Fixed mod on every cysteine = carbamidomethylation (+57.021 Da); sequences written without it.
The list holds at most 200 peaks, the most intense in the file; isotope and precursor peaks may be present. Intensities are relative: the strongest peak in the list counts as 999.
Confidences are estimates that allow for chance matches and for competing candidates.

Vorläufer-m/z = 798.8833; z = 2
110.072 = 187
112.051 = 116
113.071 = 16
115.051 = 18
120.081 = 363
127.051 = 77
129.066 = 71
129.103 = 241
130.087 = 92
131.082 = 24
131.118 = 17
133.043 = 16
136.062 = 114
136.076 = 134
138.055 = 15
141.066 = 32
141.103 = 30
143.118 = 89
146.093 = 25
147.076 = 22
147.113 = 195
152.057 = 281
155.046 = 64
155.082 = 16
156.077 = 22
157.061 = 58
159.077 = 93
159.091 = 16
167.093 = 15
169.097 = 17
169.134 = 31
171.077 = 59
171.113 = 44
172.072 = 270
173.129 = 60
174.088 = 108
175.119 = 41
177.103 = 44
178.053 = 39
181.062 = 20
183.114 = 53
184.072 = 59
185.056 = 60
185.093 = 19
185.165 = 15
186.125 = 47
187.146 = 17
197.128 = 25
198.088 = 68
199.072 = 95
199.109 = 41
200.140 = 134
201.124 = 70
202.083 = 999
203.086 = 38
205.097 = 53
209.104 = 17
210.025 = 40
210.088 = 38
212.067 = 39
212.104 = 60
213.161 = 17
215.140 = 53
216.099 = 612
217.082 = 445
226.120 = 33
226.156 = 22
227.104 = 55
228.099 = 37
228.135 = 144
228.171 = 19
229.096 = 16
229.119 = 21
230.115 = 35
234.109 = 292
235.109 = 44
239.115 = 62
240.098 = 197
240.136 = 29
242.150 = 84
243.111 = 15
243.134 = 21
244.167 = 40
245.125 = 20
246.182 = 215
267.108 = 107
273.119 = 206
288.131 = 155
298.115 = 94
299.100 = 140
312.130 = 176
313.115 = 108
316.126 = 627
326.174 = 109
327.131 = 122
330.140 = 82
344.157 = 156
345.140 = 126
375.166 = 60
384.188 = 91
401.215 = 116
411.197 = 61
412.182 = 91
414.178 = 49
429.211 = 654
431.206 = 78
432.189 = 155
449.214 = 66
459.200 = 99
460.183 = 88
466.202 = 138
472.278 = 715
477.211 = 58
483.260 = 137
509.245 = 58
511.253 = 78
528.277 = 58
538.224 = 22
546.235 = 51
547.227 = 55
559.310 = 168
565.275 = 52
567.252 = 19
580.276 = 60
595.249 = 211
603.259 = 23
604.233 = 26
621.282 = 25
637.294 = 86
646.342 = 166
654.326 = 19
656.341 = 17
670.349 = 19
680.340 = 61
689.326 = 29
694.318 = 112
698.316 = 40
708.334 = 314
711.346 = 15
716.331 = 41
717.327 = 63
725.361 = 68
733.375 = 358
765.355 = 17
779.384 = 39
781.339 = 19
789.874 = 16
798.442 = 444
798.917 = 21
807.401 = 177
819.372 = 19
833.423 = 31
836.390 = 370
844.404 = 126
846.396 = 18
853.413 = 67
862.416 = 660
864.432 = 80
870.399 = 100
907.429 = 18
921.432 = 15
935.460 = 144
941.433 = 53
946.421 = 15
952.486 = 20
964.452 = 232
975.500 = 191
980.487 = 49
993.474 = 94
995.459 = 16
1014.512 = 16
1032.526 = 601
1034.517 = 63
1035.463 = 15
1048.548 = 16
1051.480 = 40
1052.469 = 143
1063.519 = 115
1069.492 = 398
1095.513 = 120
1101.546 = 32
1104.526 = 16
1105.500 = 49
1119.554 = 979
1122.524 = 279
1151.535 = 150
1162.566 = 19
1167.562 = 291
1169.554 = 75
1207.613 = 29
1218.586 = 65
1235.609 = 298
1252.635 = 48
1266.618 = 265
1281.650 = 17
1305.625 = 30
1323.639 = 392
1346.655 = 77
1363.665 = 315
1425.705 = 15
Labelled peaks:
* 234.109 = y2 +QS
* 870.399 = y7
* 941.433 = y8 +A
* 1069.492 = y10 +GA
* 1281.650 = y12 +LV
* 202.083 = b2 +NS
* 316.126 = b3 +N
* 429.211 = b4 +L
* 528.277 = b5 +V
* 656.341 = b7 +GA
* 864.432 = b9 +AH
* 993.474 = b10 +E
* 1122.524 = b11 +E
* 1235.609 = b12 +L
* 1363.665 = b13 +Q
* 216.099 = y2-H2O
* 217.082 = y2-NH3
* 344.157 = y3-H2O
* 345.140 = y3-NH3
* 1051.480 = y10-H2O
* 1052.469 = y10-NH3
* 1151.535 = y11-NH3
* 184.072 = b2-H2O
* 185.056 = b2-NH3
* 298.115 = b3-H2O
* 299.100 = b3-NH3
* 411.197 = b4-H2O
* 412.182 = b4-NH3
* 511.253 = b5-NH3
* 1105.500 = b11-NH3
* 1218.586 = b12-NH3
* 174.088 = a2
* 288.131 = a3
* 401.215 = a4
* 1207.613 = a12
* 789.874 = precursor-H2O(2+)
* 228.135 = VGA internal
* 110.072 = immonium H
* 203.086 = b2+i
Proposed peptide: NSNLVGAAHEELQQS [0.99]
Mods: none; Formula: C65H105N21O26; Calculated monoisotopic mass: 1595.7540 Da; Explained intensity: 32%; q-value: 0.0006; Specificity: one end was not made by the enzyme; Stretches of unproven order: N1-S2, G6-A7, Q14-S15

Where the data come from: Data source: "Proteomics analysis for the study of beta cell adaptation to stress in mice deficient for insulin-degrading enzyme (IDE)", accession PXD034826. The sample under study is from Mus musculus. Sample details: strain: NOD; material: pancreatic islets. Protease for the digest: trypsin. The instrument was timsTOF. Processing: isotope clusters collapsed and converted to charge 1; other peaks left as measured.